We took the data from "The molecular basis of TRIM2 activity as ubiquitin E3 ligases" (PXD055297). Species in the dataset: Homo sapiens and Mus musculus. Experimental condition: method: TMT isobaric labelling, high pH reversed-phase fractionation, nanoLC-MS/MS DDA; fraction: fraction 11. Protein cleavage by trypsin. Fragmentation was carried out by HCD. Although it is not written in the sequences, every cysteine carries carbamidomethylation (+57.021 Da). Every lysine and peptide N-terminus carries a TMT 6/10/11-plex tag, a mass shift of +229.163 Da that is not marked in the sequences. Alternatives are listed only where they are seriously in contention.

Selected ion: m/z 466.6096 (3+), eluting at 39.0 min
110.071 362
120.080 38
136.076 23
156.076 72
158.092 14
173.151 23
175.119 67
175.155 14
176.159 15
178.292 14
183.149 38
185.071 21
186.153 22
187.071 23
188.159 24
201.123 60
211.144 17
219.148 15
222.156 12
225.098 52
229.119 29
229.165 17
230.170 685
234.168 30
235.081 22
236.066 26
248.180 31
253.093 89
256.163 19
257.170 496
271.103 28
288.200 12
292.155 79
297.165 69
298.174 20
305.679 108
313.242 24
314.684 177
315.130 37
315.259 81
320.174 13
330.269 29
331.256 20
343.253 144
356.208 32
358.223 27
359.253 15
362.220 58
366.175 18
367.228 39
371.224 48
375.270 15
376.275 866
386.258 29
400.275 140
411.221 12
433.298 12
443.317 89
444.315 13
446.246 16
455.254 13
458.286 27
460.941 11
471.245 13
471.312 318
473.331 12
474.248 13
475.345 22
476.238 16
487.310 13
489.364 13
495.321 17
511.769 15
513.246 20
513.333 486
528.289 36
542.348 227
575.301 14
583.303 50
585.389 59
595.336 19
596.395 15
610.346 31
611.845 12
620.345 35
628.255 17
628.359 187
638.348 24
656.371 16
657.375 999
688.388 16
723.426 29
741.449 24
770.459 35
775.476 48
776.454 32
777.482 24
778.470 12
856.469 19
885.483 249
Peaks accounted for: y1+ +K (376.275) | y2+ +H (513.333) | y2++ (257.170) | y3+ +D (628.359) | y3++ (314.684) | y4+ +I (741.449) | y4++ (371.224) | y5+ +D (856.469) | y8++ +GAA (528.289) | b1+ +L (343.253) | b2+ +G (400.275) | b3+ +A (471.312) | b4+ +A (542.348) | b5+ +D (657.375) | b6+ +I (770.459) | b7+ +D (885.483) | y2-H2O+ (495.321) | y3-H2O+ (610.346) | y3-H2O++ (305.679) | y4-H2O++ (362.220) | y6-H2O++ (455.254) | a1+ (315.259) | a3+ (443.317) | internal AD (187.071) | internal DI-CO (201.123) | internal DH-CO (225.098) | internal DI (229.119) | internal DH (253.093) | internal GAAD (315.130) | internal IDH (366.175) | immonium H (110.071) | tag ion (230.170)
Rank 1: LGAADIDHK [0.99]
Formula: C56[13C]8H106N14[15N]2O18
Precursor mass error: -0.7 ppm
Share of listed intensity explained: 79%
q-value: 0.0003
Observed mass: 1396.807 Da
Peptide ends: one end was not made by the enzyme